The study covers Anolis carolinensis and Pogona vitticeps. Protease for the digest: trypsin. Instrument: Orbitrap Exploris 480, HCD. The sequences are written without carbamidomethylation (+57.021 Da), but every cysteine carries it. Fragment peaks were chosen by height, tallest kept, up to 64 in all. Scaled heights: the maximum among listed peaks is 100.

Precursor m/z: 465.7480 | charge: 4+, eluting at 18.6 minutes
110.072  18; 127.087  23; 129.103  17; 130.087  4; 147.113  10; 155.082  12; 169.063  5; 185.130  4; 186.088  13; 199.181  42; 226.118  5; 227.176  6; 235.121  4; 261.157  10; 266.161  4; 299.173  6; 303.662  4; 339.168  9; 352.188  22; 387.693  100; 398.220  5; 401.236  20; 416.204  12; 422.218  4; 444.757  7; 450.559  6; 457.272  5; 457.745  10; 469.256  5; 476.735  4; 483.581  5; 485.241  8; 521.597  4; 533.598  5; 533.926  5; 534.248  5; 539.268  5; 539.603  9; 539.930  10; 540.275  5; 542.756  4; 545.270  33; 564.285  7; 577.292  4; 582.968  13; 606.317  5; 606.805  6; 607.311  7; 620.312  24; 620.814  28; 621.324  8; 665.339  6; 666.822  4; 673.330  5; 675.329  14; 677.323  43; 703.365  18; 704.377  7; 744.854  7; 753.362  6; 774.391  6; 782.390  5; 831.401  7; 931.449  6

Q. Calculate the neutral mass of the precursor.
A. Multiplying (m/z − 1.00728) by 4 gives a neutral mass of 1858.963 Da.

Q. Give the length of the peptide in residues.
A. Residue count: 16.

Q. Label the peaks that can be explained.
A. a2 (199.181), y14 3+ (545.270), y6 2+ (352.188), Imm-H (110.072), y6 (703.365), y1-H2O (129.103), y11 2+ (675.329), y15 3+ (582.968), y2 (261.157), y1 (147.113), y8 2+ (485.241), y10 2+ iso1 (607.311), y11 3+ (450.559), y10 2+ (606.805), int IAN (299.173), b2 (227.176), y3 (398.220), y5 (606.317), y12 3+ (483.581), y4 (469.256), y9-NH3 2+ (534.248), y11-NH3 2+ (666.822), int ANVH (422.218), y13 3+ (521.597), y1-NH3 (130.087), y9 2+ (542.756), y8-NH3 2+ (476.735), y5 2+ (303.662)

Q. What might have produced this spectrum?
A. LIANVHKDEHPHAHNK (very strong, 99%)

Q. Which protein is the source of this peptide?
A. L-lactate dehydrogenase (LOC110088549, A0A6J0V0Z8, Pogona vitticeps), residues 7 to 22.

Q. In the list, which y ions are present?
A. y1, y2, y3, y4, y5, y6, y8, y9, y10, y11, y12, y13, y14 and y15.

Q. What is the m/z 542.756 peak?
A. The ion y9 2+ accounts for m/z 542.756: the last 9 residues (DEHPHAHNK), charge 2+.

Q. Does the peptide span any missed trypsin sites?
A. The count is 1, after K7.